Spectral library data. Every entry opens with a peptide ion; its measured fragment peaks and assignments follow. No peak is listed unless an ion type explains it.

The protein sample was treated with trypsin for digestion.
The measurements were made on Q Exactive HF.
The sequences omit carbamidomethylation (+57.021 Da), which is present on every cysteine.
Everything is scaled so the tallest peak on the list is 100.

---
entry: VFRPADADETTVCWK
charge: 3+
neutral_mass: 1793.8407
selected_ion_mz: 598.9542
MZ: [686.360,872.423,493.221,333.192,592.290,794.381,403.244,1001.466,147.113,159.091,129.102,219.149,757.396,130.086,133.043,284.122,470.187,361.153]
i: [100,99,92,50,46,36,36,30,28,27,26,24,23,22,14,13,13,11]
annotation: ["b6","b8","y3","y2","y4","y6","b3","b9","y1","imm. W","y1-H2O","a2","b7","y1-NH3","imm. C(cam)","internal-PAD","internal-PADAD","internal-TVC"]
Assignment confidence: 99%